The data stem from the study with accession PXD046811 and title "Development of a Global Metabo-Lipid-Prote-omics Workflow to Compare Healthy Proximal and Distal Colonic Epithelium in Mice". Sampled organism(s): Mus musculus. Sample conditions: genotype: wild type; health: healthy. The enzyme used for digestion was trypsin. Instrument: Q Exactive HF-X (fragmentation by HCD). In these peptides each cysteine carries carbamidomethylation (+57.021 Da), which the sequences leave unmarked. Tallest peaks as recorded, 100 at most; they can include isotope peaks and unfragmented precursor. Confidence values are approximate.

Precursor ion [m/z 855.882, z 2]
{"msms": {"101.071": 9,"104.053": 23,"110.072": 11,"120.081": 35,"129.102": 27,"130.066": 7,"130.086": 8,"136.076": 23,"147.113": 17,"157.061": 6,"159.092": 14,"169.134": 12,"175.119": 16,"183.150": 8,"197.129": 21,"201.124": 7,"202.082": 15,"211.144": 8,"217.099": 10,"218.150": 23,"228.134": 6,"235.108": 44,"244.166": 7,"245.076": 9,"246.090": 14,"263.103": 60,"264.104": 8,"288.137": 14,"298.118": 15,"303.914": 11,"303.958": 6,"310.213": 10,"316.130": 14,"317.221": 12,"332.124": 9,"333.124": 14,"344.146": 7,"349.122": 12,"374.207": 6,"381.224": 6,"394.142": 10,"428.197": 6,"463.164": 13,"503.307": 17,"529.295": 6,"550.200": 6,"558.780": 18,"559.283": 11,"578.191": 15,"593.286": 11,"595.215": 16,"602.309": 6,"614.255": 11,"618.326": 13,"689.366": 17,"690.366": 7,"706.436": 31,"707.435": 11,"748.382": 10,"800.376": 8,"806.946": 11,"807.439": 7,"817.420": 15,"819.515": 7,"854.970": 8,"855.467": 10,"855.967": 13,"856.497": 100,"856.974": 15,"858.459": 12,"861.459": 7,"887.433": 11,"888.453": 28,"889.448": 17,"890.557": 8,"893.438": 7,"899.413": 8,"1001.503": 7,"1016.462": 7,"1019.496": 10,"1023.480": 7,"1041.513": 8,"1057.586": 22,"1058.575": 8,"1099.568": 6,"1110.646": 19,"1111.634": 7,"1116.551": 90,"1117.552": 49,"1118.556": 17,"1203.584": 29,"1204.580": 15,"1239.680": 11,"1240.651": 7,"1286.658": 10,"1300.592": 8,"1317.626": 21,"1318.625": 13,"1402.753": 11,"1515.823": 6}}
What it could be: {"N(deam)FMNSPMAQADWVAK": "98%"}
Modifications: deamidation on N1
Theoretical neutral mass: 1709.7542 Da
Explained intensity: 51%
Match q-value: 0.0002
Protein's organism: Mus musculus
Order not shown by the fragments: N1-F2, D11-W12
Ions assigned: 1116.551 [y10], 263.103 [b2], 1117.552 [y10 isotope], 235.108 [a2], 120.081 [immonium F], 1203.584 [y11], 888.453 [y8], 129.102 [y1-H2O], 218.150 [y2], 104.053 [immonium M], 1317.626 [y12], 558.780 [y10++], 147.113 [y1], 689.366 [y6], 1118.556 [y10 2nd isotope], 595.215 [b5], 578.191 [b5-NH3], 1204.580 [y11 isotope], 202.082 [internal-NS], 817.420 [y7], 316.130 [internal-SPM], 333.124 [internal-MNS], 246.090 [internal-MN], 159.092 [immonium W], 1318.625 [y12 isotope], 618.326 [y5], 317.221 [y3], 559.283 [y10++ isotope], 593.286 [y11-H2O++], 1019.496 [y9], 394.142 [b3], 101.071 [immonium Q], 264.104 [b2 isotope], 130.086 [y1-NH3], 1300.592 [y12-NH3], 690.366 [y6 isotope], 201.124 [y2-NH3], 428.197 [internal-PMAQ]